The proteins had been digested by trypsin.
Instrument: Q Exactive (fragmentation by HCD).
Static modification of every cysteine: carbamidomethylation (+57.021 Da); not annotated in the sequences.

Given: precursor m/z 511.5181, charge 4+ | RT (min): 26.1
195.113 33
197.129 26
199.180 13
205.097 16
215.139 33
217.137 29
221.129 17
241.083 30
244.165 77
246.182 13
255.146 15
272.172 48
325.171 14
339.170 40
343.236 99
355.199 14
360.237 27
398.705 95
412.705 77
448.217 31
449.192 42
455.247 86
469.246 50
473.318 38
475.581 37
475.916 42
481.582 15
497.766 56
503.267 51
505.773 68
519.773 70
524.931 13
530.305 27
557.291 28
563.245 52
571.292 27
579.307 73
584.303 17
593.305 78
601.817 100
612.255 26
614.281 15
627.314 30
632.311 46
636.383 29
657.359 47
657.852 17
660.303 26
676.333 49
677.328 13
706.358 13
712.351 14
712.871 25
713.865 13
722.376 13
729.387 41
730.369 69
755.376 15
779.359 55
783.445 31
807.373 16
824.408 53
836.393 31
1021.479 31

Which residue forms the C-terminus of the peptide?
Lysine, symbol K.

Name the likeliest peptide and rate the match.
RRGFCFITFKEEEPVK - 99%

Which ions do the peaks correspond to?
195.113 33 unassigned
197.129 26 internal PV
199.180 13 unassigned
205.097 16 internal GF
215.139 33 internal IT
217.137 29 unassigned
221.129 17 unassigned
241.083 30 unassigned
244.165 77 unassigned
246.182 13 y2
255.146 15 unassigned
272.172 48 unassigned
325.171 14 unassigned
339.170 40 b5²⁺
343.236 99 y3
355.199 14 unassigned
360.237 27 unassigned
398.705 95 unassigned
412.705 77 b6²⁺
448.217 31 unassigned
449.192 42 unassigned
455.247 86 y4-NH3
469.246 50 b7²⁺
473.318 38 unassigned
475.581 37 unassigned
475.916 42 unassigned
481.582 15 b11³⁺
497.766 56 unassigned
503.267 51 y8²⁺
505.773 68 unassigned
519.773 70 b8²⁺
524.931 13 unassigned
530.305 27 unassigned
557.291 28 unassigned
563.245 52 unassigned
571.292 27 unassigned
579.307 73 unassigned
584.303 17 y5-NH3
593.305 78 b9²⁺
601.817 100 y10-NH3²⁺
612.255 26 unassigned
614.281 15 unassigned
627.314 30 unassigned
632.311 46 unassigned
636.383 29 unassigned
657.359 47 b10²⁺
657.852 17 unassigned
660.303 26 b5-NH3
676.333 49 unassigned
677.328 13 b5
706.358 13 unassigned
712.351 14 y6-H2O
712.871 25 b11-H2O²⁺
713.865 13 unassigned
722.376 13 unassigned
729.387 41 unassigned
730.369 69 y6
755.376 15 y12-NH3²⁺
779.359 55 unassigned
783.445 31 unassigned
807.373 16 b6-NH3
824.408 53 b6
836.393 31 unassigned
1021.479 31 unassigned

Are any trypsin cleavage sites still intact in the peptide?
Missed cleavage count: 3; located after R1, R2 and K10.

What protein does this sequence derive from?
Heterogeneous nuclear ribonucleoprotein D0 (HNRNPD, Q14103), residues 222 to 237.

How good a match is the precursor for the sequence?
+1.2 ppm, based on a calculated m/z of 511.5175.